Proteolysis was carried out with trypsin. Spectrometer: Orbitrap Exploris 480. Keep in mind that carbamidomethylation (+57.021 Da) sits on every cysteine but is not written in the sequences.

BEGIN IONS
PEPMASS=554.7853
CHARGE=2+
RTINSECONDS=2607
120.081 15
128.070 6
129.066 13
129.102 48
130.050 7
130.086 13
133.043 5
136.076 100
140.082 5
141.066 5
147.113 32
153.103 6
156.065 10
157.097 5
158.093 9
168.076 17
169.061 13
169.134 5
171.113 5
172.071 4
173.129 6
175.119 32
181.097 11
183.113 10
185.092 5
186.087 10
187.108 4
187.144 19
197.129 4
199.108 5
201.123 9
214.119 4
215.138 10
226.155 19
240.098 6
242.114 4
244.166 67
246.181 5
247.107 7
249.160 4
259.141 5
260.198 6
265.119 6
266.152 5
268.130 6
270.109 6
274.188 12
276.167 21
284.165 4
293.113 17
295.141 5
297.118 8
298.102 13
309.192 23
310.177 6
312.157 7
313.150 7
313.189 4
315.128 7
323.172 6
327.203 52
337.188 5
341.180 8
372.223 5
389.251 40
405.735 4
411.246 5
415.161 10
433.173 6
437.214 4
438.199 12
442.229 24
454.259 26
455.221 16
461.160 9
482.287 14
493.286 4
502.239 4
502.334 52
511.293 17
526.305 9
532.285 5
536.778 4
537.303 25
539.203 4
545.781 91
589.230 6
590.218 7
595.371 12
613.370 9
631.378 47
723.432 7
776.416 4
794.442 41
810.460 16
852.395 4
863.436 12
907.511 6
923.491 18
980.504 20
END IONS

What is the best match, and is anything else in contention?
QGQ(+0.98)YEILTR
Chance of being right: 99%

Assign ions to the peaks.
y1	175.119
y2	276.167
y3	389.251
y4	502.334
y5	631.378
y6	794.442
y7	923.491
y8	980.504
b2	186.087
b3	315.128
y2-NH3	259.141
y3-NH3	372.223
y5-H2O	613.370
b2-H2O	168.076
b2-NH3	169.061
b3-H2O	297.118
b3-NH3	298.102
b5-H2O	589.230
a2	158.093
precursor-H2O^2	545.781
int LT-CO	187.144
int LT-H2O	197.129
int LT	215.138
int Q(+0.98)Y-CO	265.119
int Q(+0.98)Y	293.113
Imm-Y	136.076

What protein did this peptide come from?
Inter-alpha-trypsin inhibitor heavy chain H3 (A0A8P4KAF5), residues 178 to 186 (other genes whose proteins hold it: 5).

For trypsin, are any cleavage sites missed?
The peptide contains none.

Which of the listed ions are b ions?
b2 and b3.